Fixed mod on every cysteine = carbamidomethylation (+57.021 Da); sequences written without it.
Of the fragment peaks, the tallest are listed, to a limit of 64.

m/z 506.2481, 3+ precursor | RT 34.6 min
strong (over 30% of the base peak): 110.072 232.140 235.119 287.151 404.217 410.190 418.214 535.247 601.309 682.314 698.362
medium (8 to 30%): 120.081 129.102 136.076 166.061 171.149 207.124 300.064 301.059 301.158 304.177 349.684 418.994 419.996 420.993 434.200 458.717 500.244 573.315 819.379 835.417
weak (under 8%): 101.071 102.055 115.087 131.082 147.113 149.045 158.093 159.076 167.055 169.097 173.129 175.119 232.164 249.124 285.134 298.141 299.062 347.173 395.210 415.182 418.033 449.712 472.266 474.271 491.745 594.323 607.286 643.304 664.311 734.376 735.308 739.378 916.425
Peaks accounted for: y1 = 175.12 | y2 = 232.14 | y4 = 434.20 | y5 = 535.25 | y6 = 682.31 | y7 = 819.38 | y7++ = 410.19 | y8 = 916.43 | y8++ = 458.72 | y11++ = 607.29 | b2 = 304.18 | b4 = 472.27 | b5 = 601.31 | b5++ = 301.16 | b6 = 698.36 | b6++ = 349.68 | b7 = 835.42 | b7++ = 418.21 | b8++ = 491.75 | b11++ = 643.30 | y1-NH3 = 158.09 | y6-H2O = 664.31 | y8-H2O++ = 449.71 | b2-NH3 = 287.15 | a5 = 573.32 | parent-H2O+++ = 500.24 | int(PA) = 169.10 | int(PH-CO) = 207.12 | int(PH) = 235.12 | int(FT) = 249.12 | int(HF) = 285.13 | int(PAE) = 298.14 | imm. E = 102.06 | imm. H = 110.07 | imm. F = 120.08
Match: FRPAEPHFTSDGR 99%
Mods: none; Precursor mass error: +0.4 ppm; Share of listed intensity explained: 75%; Bond coverage: 9 of 12; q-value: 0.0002; From protein: Dipeptidyl peptidase 4 (DPP4, Q9N2I7); Position in protein: 356-368; Protein's organism: Felis catus; Measured neutral mass: 1515.722 Da; Stretches of unproven order: F1-R2, P3-A4, S10-D11

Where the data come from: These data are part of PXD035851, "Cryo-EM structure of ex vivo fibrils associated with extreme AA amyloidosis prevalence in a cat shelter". Sampled organism(s): Felis catus. The sample: strain: domestic short hair; material: kidney; health: AA amyloidosis with renal failure; setting: animal shelter. Protease used: trypsin. Mass spectrometer: Q Exactive. Fragmentation method: HCD.